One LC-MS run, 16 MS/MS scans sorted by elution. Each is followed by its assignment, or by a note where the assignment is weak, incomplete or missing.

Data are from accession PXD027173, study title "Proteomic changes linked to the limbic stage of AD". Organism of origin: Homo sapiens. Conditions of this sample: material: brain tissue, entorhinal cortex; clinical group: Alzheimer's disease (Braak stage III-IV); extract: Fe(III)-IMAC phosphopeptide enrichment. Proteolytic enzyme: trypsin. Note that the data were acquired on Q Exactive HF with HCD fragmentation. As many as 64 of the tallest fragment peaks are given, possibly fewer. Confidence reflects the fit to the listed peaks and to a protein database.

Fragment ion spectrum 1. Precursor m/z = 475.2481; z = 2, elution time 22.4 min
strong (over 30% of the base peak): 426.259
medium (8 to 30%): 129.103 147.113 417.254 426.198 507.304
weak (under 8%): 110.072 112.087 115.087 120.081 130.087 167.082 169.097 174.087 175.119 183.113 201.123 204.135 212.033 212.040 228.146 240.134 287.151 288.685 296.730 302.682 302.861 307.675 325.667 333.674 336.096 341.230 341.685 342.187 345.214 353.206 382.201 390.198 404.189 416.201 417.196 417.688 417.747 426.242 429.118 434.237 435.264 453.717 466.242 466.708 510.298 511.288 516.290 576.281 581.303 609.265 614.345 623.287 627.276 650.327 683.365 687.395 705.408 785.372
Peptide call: ARLPS[+79.9663]PTK, 99%
Calculated monoisotopic mass: 948.4794 Da
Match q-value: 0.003
Ion assignments: 112.087 is imm R-NH3, 129.103 is y1-H2O+, 130.087 is y1-NH3+, 147.113 is y1+, 228.146 is b2+, 302.682 is b6-H3PO4++, 341.230 is b3+, 345.214 is y3+, 353.206 is b7-H3PO4++, 426.259 is prec-H3PO4++, 466.242 is prec-H2O++, 507.304 is b5-H3PO4+, 511.288 is y5-H3PO4+, 609.265 is y5+, 705.408 is b7-H3PO4+, 785.372 is b7-H2O+

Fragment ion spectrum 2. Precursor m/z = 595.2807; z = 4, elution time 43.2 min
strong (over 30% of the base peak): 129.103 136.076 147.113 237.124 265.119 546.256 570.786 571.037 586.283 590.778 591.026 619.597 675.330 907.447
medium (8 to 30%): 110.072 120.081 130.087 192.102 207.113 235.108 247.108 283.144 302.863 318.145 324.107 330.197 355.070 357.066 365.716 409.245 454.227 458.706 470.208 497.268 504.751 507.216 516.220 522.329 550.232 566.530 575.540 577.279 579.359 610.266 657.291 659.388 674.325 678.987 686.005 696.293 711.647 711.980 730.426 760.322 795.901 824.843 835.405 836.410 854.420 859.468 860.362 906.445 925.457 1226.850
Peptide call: RS[+79.9663]PTHEKN[+0.9840]TMGAQEAHIYVK, 90%
Calculated monoisotopic mass: 2377.0886 Da
Ion assignments: 110.072 is imm H, 129.103 is y1-H2O+, 130.087 is y1-NH3+, 136.076 is imm Y, 147.113 is y1+, 324.107 is b2+, 330.197 is y5++, 365.716 is y6++, 409.245 is y3+, 458.706 is b7++, 507.216 is b13+++, 516.220 is b8++, 522.329 is y4+, 550.232 is b14+++, 570.786 is prec-H3PO4++++, 571.037 is prec-H3PO4++++ isotope, 590.778 is prec-H2O++++, 591.026 is prec-NH3++++, 619.597 is b16+++, 657.291 is b17+++, 659.388 is y5+, 696.293 is b12++, 711.647 is b18+++, 711.980 is b18+++ isotope, 730.426 is y6+, 760.322 is b13++, 795.901 is y14++, 824.843 is b14++, 859.468 is y7+, 860.362 is b15++

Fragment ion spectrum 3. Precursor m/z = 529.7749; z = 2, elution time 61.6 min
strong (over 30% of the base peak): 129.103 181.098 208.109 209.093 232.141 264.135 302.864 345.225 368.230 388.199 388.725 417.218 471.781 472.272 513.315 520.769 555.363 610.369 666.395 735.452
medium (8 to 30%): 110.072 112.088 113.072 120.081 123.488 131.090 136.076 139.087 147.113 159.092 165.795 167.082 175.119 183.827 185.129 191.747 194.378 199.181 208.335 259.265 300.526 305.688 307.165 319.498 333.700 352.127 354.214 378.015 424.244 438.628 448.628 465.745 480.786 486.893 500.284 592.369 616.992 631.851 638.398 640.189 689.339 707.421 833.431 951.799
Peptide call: LAS[+79.9663]PPPALGR, 99%
Calculated monoisotopic mass: 1057.5321 Da
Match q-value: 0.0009
Ion assignments: 112.088 is imm R-NH3, 175.119 is y1+, 185.129 is b2+, 232.141 is y2+, 305.688 is y6++, 345.225 is y3+, 352.127 is b3+, 354.214 is y7++, 388.725 is y8-H3PO4++, 424.244 is y9-H3PO4++, 480.786 is prec-H3PO4++, 513.315 is y5+, 520.769 is prec-H2O++, 610.369 is y6+, 707.421 is y7+

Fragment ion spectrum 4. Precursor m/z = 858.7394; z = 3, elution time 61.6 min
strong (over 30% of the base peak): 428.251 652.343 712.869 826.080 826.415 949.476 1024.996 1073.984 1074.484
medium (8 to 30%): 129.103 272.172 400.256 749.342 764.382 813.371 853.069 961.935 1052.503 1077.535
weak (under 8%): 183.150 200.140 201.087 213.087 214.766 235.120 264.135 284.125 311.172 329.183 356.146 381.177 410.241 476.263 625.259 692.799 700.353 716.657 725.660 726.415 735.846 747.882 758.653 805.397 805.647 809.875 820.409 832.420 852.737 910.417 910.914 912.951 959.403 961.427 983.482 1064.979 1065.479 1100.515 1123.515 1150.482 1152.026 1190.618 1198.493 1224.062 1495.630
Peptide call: KAEVPGATGGDS[+79.9663]PHLQPAEPPGEPR, 98%
Calculated monoisotopic mass: 2573.1911 Da
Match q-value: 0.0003
Ion assignments: 200.140 is b2+, 201.087 is int. AE, 235.120 is int. PH, 272.172 is y2+, 284.125 is int. PGE, 311.172 is b3-H2O+, 329.183 is b3+, 381.177 is int. EPPG, 400.256 is a4+, 410.241 is b4-H2O+, 428.251 is b4+, 476.263 is int. PHLQ, 652.343 is y6+, 692.799 is b14++, 700.353 is b15-H3PO4++, 712.869 is y13++, 749.342 is b15++, 764.382 is b16-H3PO4++, 813.371 is b16++, 826.080 is prec-H3PO4+++, 826.415 is prec-H3PO4+++ isotope, 852.737 is prec-H2O+++, 853.069 is prec-NH3+++, 912.951 is b19-H3PO4++, 949.476 is y9+, 961.427 is y18++, 961.935 is b19++, 983.482 is b11+, 1024.996 is y21-H3PO4++, 1052.503 is b12-H3PO4+, 1064.979 is y21-H2O++, 1065.479 is y21-NH3++, 1073.984 is y21++, 1074.484 is y21++ isotope, 1077.535 is y10+, 1123.515 is y22++, 1150.482 is b12+, 1152.026 is b23++, 1190.618 is y11+

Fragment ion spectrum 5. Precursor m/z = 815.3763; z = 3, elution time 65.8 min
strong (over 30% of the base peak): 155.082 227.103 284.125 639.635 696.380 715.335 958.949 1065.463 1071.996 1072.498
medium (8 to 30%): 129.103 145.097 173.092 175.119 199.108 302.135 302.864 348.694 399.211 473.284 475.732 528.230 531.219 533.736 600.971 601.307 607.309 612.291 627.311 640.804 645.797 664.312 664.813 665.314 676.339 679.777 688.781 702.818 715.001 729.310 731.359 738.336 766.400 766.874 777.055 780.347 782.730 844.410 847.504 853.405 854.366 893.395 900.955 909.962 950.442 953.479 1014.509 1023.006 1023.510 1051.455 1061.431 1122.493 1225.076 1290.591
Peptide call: ATEPEPSGSIANPAASTS[+79.9663]PSLSHR, 75% / ATEPEPSGSIANPAAS[+79.9663]TSPSLSHR, 10% / ATEPEPSGSIANPAAST[+79.9663]SPSLSHR, 5%
Positional isomers that this scan does not fully resolve.
Ion assignments, taking the likeliest candidate: 145.097 is a2+, 155.082 is b2-H2O+, 173.092 is b2+, 175.119 is y1+, 199.108 is int. EP-CO, 227.103 is int. EP, 284.125 is b3-H2O+, 302.135 is b3+, 348.694 is y6++, 399.211 is y3+, 528.230 is b5+, 645.797 is y12++, 696.380 is y6+, 702.818 is y13++, 715.001 is y21+++, 715.335 is y21+++ isotope, 738.336 is y14++, 909.962 is y19-H3PO4++, 950.442 is y19-NH3++, 953.479 is y9-H3PO4+, 958.949 is y19++, 1023.006 is y21-H3PO4++, 1023.510 is y21-H3PO4++ isotope, 1051.455 is y9+, 1071.996 is y21++, 1072.498 is y21++ isotope, 1122.493 is y10+, 1290.591 is y12+

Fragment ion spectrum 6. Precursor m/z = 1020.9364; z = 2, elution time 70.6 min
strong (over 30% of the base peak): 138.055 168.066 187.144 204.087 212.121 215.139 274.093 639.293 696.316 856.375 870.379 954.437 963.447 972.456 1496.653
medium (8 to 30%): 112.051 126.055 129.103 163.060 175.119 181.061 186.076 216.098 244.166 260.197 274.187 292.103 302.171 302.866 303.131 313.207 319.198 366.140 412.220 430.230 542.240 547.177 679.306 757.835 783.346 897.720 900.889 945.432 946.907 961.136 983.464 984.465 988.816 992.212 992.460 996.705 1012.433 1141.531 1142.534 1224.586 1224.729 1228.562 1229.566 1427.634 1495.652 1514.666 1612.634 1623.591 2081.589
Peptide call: TLSQS[+79.9663]SESGTLSSGPPGHTM, 70% / TLSQSS[+79.9663]ESGTLSSGPPGHTM, 25%
Positional isomers that this scan does not fully resolve.
Ion assignments, taking the likeliest candidate: 187.144 is a2+, 215.139 is b2+, 302.171 is b3+, 412.220 is b4-H2O+, 430.230 is b4+, 542.240 is y5+, 639.293 is y6+, 679.306 is y14++, 696.316 is y7+, 783.346 is y8+, 870.379 is y9+, 983.464 is y10+, 1141.531 is y12+, 1228.562 is y13+, 1229.566 is y13+ isotope

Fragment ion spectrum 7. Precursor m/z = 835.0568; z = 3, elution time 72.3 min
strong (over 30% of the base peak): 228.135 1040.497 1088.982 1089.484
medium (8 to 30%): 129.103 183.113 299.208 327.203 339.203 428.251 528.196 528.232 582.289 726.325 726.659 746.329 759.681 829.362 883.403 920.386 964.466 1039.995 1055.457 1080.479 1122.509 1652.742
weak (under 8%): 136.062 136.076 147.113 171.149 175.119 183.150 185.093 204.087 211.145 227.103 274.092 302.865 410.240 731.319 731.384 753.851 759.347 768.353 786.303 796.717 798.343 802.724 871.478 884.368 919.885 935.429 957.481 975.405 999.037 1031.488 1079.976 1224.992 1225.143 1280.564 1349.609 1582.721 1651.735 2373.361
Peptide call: GAVVPLQAGDGEEGPAPEPHS[+79.9663]PPSK, 90%
Calculated monoisotopic mass: 2502.1428 Da
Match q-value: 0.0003
Ion assignments: 129.103 is y1-H2O+, 147.113 is y1+, 228.135 is b3+, 299.208 is a4+, 327.203 is b4+, 339.203 is int. PLQ, 410.240 is y4-H2O+, 428.251 is y4+, 528.232 is y9++, 582.289 is int. PLQAGD, 731.384 is y7-H3PO4+, 759.347 is y22+++, 759.681 is y22+++ isotope, 798.343 is y15++, 829.362 is y7+, 884.368 is y17++, 919.885 is y18++, 920.386 is y18++ isotope, 957.481 is y9-H3PO4+, 975.405 is y19-NH3++, 1039.995 is y21-H3PO4++, 1040.497 is y21-H3PO4++ isotope, 1055.457 is y9+, 1079.976 is y21-H2O++, 1080.479 is y21-NH3++, 1088.982 is y21++, 1089.484 is y21++ isotope, 1280.564 is y12+

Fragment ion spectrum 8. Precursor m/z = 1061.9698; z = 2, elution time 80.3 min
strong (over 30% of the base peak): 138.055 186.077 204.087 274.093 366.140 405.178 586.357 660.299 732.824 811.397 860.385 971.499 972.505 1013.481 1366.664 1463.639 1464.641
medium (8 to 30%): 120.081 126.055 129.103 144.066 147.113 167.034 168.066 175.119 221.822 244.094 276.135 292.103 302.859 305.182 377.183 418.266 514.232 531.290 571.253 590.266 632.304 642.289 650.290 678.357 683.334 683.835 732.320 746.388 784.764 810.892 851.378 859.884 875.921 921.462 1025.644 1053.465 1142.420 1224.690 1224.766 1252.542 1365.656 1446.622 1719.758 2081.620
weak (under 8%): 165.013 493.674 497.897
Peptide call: FGAEPSAPGGGGS[+79.9663]PGAC[+57.0215]PALGTK, 90%
Calculated monoisotopic mass: 2121.9191 Da
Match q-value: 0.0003
Ion assignments: 120.081 is imm F, 129.103 is y1-H2O+, 147.113 is y1+, 276.135 is b3+, 305.182 is y3+, 377.183 is a4+, 405.178 is b4+, 418.266 is y4+, 571.253 is b6-H2O+, 586.357 is y6+, 632.304 is a7+, 642.289 is b7-H2O+, 660.299 is b7+, 683.334 is y16-H3PO4++, 683.835 is y16-H3PO4++ isotope, 732.320 is y16++, 746.388 is y7+, 810.892 is y19-H3PO4++, 851.378 is y19-NH3++, 859.884 is y19++, 971.499 is y10+, 972.505 is y10+ isotope, 1053.465 is prec-NH3++, 1252.542 is y13+, 1365.656 is y16-H3PO4+, 1446.622 is y16-NH3+, 1463.639 is y16+

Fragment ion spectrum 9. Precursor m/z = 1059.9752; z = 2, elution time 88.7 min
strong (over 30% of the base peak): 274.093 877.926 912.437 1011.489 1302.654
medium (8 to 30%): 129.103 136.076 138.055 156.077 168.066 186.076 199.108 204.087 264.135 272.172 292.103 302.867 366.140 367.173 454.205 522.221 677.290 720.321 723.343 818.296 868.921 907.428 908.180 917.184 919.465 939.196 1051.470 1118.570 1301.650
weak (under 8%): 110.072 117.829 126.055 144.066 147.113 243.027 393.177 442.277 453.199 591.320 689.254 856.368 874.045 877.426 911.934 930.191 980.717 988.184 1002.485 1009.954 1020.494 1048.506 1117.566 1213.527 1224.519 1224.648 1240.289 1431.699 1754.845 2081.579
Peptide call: TPS[+79.9663]PPEEPSPLPSPTASPNH, 95%
Calculated monoisotopic mass: 2117.9307 Da
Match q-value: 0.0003
Ion assignments: 110.072 is imm H, 156.077 is y1+, 199.108 is b2+, 367.173 is y3+, 453.199 is int. PPEE, 454.205 is y4+, 689.254 is b6+, 720.321 is b7-H3PO4+, 723.343 is y7+, 818.296 is b7+, 877.426 is y17++, 907.428 is y9+, 911.934 is y18-H3PO4++, 1051.470 is prec-NH3++, 1117.566 is y11+, 1118.570 is y11+ isotope, 1301.650 is y13+

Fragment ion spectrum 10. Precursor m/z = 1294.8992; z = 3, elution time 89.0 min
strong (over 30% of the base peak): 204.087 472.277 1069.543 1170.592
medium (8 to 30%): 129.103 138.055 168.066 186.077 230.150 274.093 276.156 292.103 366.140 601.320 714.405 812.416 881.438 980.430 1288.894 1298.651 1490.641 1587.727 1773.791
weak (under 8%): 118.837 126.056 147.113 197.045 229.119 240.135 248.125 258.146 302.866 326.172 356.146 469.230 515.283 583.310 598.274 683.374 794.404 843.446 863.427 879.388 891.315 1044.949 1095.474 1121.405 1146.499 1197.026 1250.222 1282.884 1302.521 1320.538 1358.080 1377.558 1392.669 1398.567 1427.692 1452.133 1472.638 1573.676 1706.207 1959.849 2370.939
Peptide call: EVTKGPAES[+79.9663]PDEGITTTEGEGEC[+57.0215]EQTPEELEPVEK selected as M+1, 99%
Calculated monoisotopic mass: 3880.6609 Da
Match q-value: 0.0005
Ion assignments: 129.103 is y1-H2O+, 147.113 is y1+, 229.119 is b2+, 230.150 is int. TK, 258.146 is b5++, 276.156 is y2+, 326.172 is int. EPV, 356.146 is int. PEE, 469.230 is int. PEEL, 472.277 is y4+, 515.283 is b5+, 583.310 is y5-H2O+, 598.274 is int. PEELE, 601.320 is y5+, 683.374 is b7+, 714.405 is y6+, 794.404 is b8-H2O+, 812.416 is b8+, 843.446 is y7+, 881.438 is b9-H3PO4+, 980.430 is y17++, 1044.949 is y18++, 1069.543 is y9+, 1095.474 is y19++, 1170.592 is y10+, 1288.894 is prec-NH3+++, 1298.651 is y11+, 1302.521 is b12-H2O+, 1320.538 is b12+, 1358.080 is b26-H3PO4++, 1377.558 is b13+, 1392.669 is b14-H3PO4+, 1398.567 is b26-NH3++, 1427.692 is y12+, 1452.133 is y26++, 1472.638 is b14-H2O+, 1490.641 is b14+, 1573.676 is b15-H2O+, 1587.727 is y13+, 1773.791 is y15+, 1959.849 is y17+

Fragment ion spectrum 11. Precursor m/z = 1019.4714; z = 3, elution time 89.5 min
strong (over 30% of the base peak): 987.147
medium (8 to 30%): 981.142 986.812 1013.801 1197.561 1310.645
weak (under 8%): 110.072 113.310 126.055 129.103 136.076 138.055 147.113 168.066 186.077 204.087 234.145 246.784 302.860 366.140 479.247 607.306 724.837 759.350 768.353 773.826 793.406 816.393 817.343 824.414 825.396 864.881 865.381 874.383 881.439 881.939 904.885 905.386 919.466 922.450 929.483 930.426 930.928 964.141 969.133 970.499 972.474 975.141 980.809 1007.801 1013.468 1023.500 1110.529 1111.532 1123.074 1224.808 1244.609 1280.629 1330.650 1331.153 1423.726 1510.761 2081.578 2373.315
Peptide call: S[+79.9663]TQTAEDKEEPLHSIISSTESVQGSTSK, 85% / ST[+79.9663]QTAEDKEEPLHSIISSTESVQGSTSK, 15%
Positional isomers that this scan does not fully resolve.
Calculated monoisotopic mass: 3055.3871 Da
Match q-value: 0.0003
Ion assignments, taking the likeliest candidate: 110.072 is imm H, 129.103 is y1-H2O+, 147.113 is y1+, 234.145 is y2+, 479.247 is y5+, 607.306 is y6+, 724.837 is b13-H3PO4++, 768.353 is b14-H3PO4++, 773.826 is b13++, 793.406 is y8+, 817.343 is b14++, 824.414 is y16++, 864.881 is b15-H2O++, 865.381 is b15-H2O++ isotope, 881.439 is b16-H3PO4++, 881.939 is b16-H3PO4++ isotope, 922.450 is y9+, 929.483 is y18++, 930.426 is b16++, 930.928 is b16++ isotope, 986.812 is prec-H3PO4+++, 1013.468 is prec-H2O+++, 1013.801 is prec-NH3+++, 1023.500 is y10+, 1110.529 is y11+, 1111.532 is y11+ isotope, 1197.561 is y12+, 1244.609 is y23++, 1310.645 is y13+, 1330.650 is y25++, 1423.726 is y14+, 1510.761 is y15+

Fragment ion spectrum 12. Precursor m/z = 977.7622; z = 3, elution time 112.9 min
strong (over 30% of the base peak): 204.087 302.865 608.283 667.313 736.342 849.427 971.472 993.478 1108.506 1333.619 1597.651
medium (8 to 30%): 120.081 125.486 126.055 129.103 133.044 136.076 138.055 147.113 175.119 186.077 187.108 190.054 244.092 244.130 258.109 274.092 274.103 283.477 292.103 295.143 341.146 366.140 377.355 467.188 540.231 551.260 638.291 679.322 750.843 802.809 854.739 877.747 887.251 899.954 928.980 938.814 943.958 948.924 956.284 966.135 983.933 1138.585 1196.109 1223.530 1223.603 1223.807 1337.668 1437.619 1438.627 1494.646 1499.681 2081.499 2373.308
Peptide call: DSS[+79.9663]PPGPRPTAFFC[+57.0215]PQDGSLGAGSSAMR selected as M+1, 55% / DS[+79.9663]SPPGPRPTAFFC[+57.0215]PQDGSLGAGSSAMR selected as M+1, 25% / DSSPPGPRPT[+79.9663]AFFC[+57.0215]PQDGSLGAGSSAMR selected as M+1, 5%
Positional isomers that this scan does not fully resolve.
Ion assignments, taking the likeliest candidate: 120.081 is imm F, 133.044 is imm C(cam), 175.119 is y1+, 341.146 is int. PQD, 551.260 is y5+, 608.283 is y6+, 667.313 is y14++, 679.322 is y7+, 736.342 is y8+, 849.427 is y9+, 948.924 is b18-H3PO4++, 993.478 is y11+, 1108.506 is y12+, 1333.619 is y14+, 1437.619 is b13+, 1438.627 is b13+ isotope, 1499.681 is b14-H3PO4+, 1597.651 is b14+

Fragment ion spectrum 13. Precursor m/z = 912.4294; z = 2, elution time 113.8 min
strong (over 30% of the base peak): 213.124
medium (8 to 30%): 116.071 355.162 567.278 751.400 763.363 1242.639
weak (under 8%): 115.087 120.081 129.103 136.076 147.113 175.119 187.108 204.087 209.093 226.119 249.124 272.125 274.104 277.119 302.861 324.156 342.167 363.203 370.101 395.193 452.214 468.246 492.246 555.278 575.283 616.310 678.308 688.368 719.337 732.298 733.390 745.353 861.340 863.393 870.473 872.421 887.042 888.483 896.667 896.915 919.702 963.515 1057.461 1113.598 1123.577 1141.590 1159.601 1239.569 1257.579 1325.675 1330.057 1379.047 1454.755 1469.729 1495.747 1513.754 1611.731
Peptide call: STT[+79.9663]PPPAEPVSLPQEPP, 55% / S[+79.9663]TTPPPAEPVSLPQEPP, 25% / ST[+79.9663]TPPPAEPVSLPQEPP, 15%
Positional isomers that this scan does not fully resolve.
Ion assignments, taking the likeliest candidate: 116.071 is y1+, 187.108 is int. VS, 213.124 is y2+, 226.119 is int. PQ, 272.125 is b3-H3PO4+, 324.156 is y3-H2O+, 342.167 is y3+, 355.162 is int. PQE, 363.203 is int. PPPA, 370.101 is b3+, 395.193 is int. PPAE, 452.214 is y4-H2O+, 468.246 is int. LPQE, 492.246 is int. PPPAE, 567.278 is y5+, 732.298 is b7+, 763.363 is b8-H3PO4+, 861.340 is b8+, 963.515 is y9+, 1057.461 is b10+, 1159.601 is b12-H3PO4+, 1239.569 is b12-H2O+, 1242.639 is y12-H2O+, 1257.579 is b12+, 1454.755 is y14+, 1513.754 is b15-H3PO4+, 1611.731 is b15+

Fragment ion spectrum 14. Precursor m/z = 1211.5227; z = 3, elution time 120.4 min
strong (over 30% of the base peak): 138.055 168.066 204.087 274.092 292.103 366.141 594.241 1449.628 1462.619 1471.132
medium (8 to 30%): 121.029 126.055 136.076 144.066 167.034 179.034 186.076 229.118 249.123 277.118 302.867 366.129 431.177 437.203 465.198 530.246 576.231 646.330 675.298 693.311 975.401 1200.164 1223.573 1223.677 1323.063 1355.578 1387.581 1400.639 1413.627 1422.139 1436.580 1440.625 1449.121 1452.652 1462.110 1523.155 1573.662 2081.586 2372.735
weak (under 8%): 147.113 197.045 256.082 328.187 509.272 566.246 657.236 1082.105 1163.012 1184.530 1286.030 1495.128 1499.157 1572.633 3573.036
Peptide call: YSDVEVPASVTGYSFASDGDSGTC[+57.0215]S[+79.9663]PLRHSFQK selected as M+1, 35% / YSDVEVPASVTGYSFAS[+79.9663]DGDSGTC[+57.0215]SPLRHSFQK selected as M+1, 15% / YSDVEVPAS[+79.9663]VTGYSFASDGDSGTC[+57.0215]SPLRHSFQK selected as M+1, 10% / YSDVEVPASVTGYS[+79.9663]FASDGDSGTC[+57.0215]SPLRHSFQK selected as M+1, 5%
Positional isomers that this scan does not fully resolve.
Ion assignments, taking the likeliest candidate: 136.076 is imm Y, 147.113 is y1+, 366.129 is b3+, 437.203 is a4+, 465.198 is b4+, 509.272 is y4+, 566.246 is a5+, 576.231 is b5-H2O+, 594.241 is b5+, 646.330 is y5+, 675.298 is b6-H2O+, 693.311 is b6+

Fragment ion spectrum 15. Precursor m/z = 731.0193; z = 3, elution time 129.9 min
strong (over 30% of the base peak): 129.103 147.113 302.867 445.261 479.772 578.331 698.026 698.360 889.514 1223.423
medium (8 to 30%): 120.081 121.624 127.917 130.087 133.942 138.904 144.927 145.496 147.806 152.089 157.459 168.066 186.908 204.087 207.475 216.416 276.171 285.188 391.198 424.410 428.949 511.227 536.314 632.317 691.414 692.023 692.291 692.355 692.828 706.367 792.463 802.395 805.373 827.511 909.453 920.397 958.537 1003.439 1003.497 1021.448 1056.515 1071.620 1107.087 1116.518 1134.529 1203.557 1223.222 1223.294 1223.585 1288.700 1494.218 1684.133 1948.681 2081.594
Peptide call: KFN[+0.9840]GEDIDTIS[+79.9663]PTLGFNIK selected as M+1, 90%
Calculated monoisotopic mass: 2189.0293 Da
Ion assignments: 120.081 is imm F, 129.103 is y1-H2O+, 130.087 is y1-NH3+, 147.113 is y1+, 276.171 is b2+, 391.198 is b3+, 445.261 is y8++, 479.772 is y9-H3PO4++, 511.227 is b9++, 536.314 is y10-H3PO4++, 578.331 is y5+, 691.414 is y6+, 692.291 is b6+, 698.026 is prec-H3PO4+++, 698.360 is prec-H3PO4+++ isotope, 792.463 is y7+, 805.373 is b7+, 889.514 is y8+, 920.397 is b8+, 958.537 is y9-H3PO4+, 1003.439 is b9-H2O+, 1021.448 is b9+, 1056.515 is y9+, 1071.620 is y10-H3PO4+, 1116.518 is b10-H2O+, 1134.529 is b10+, 1203.557 is b11-H3PO4+

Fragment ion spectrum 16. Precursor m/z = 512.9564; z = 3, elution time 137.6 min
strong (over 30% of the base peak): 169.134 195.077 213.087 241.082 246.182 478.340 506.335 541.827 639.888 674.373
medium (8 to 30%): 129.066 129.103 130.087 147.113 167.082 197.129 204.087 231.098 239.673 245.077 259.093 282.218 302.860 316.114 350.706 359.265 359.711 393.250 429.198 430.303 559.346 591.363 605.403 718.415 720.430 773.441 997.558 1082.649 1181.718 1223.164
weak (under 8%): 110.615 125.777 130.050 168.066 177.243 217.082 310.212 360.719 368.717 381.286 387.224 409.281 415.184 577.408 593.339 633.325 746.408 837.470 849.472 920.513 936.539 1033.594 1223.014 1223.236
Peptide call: EEPVLT[-18.0106]LVDEAIVK, 90%
Calculated monoisotopic mass: 1535.8447 Da
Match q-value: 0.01
Ion assignments: 129.103 is y1-H2O+, 130.087 is y1-NH3+, 147.113 is y1+, 169.134 is int. PV-CO, 197.129 is int. PV, 217.082 is int. DE-CO, 231.098 is a2+, 241.082 is b2-H2O+, 245.077 is int. DE, 246.182 is y2+, 259.093 is b2+, 310.212 is int. PVL, 316.114 is int. DEA, 359.265 is y3+, 387.224 is y7++, 393.250 is int. PVLT[-18.0106], 409.281 is int. VLT[-18.0106]L, 415.184 is int. VDEA, 429.198 is int. DEAI, 430.303 is y4+, 506.335 is int. PVLT[-18.0106]L, 541.827 is y10++, 559.346 is y5+, 591.363 is y11++, 605.403 is int. PVLT[-18.0106]LV, 633.325 is b6-H2O+, 639.888 is y12++, 674.373 is y6+, 746.408 is b7-H2O+, 773.441 is y7+, 1082.649 is y10+, 1181.718 is y11+